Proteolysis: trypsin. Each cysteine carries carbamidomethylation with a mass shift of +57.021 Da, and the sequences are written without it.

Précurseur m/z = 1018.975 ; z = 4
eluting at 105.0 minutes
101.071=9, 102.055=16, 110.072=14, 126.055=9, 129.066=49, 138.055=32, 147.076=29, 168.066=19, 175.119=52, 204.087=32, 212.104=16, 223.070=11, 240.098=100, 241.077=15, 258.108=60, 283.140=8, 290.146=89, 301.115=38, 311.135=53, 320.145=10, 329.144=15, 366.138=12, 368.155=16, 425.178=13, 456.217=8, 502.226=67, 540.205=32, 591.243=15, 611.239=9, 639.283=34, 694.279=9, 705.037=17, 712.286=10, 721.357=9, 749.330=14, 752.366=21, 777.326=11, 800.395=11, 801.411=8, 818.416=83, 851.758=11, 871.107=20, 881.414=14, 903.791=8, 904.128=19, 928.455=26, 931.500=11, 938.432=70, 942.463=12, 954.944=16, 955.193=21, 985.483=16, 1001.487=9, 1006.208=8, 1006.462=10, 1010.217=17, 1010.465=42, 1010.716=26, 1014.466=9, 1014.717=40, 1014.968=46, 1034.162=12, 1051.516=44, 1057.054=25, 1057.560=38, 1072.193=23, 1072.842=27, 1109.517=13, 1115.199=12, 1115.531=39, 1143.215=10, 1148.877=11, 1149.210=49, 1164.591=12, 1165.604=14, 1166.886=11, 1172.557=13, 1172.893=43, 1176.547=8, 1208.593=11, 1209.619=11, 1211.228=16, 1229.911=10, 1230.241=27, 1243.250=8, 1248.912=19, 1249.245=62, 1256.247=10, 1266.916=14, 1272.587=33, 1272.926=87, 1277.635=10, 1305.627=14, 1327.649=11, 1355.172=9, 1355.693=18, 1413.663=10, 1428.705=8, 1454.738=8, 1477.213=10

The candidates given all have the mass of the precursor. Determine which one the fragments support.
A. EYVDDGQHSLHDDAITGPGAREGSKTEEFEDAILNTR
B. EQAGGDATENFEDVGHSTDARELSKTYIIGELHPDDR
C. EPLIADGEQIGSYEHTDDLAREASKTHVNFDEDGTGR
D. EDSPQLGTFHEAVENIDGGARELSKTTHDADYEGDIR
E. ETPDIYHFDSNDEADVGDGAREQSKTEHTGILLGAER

Answer: B
Matched ions (b and y): 2 for A, 30 for B, 2 for C, 4 for D and 3 for E.

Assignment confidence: confident, 99%
Fragment matches: y1 (175.119); y2 (290.146); y4 (502.226); y5 (639.283); y5 2+ (320.145); y6 (752.366); y7 (881.414); y8 (938.432); y9 (1051.516); y10 (1164.591); y11 (1327.649); y12 (1428.705); y18 2+ (1057.054); y18 3+ (705.037); y21 2+ (1208.593); y22 3+ (851.758); y23 2+ (1305.627); y24 2+ (1355.172); y24 3+ (903.791); y26 2+ (1477.213); y27 3+ (1034.162); y28 3+ (1072.193); y29 3+ (1115.199); y30 3+ (1148.877); y31 3+ (1172.557); y33 3+ (1229.911); y34 3+ (1248.912); y35 3+ (1272.587); b2 (258.108); b3 (329.144); b2-H2O (240.098); b3-H2O (311.135); b4-H2O (368.155); b5-H2O (425.178); b6-H2O (540.205); b7-H2O (611.239); b8-H2O (712.286); a1 (102.055); p-H2O 4+ (1014.466); p-NH3 4+ (1014.717); int(AG) (129.066); int(AGGD) (301.115); imm Q (101.071); imm H (110.072); y24 3+ isotope (904.128); p-NH3 4+ isotope (1014.968); y18 2+ isotope (1057.560); y29 3+ isotope (1115.531); y10 isotope (1165.604); y31 3+ isotope (1172.893); y33 3+ isotope (1230.241); y34 3+ isotope (1249.245); y35 3+ isotope (1272.926)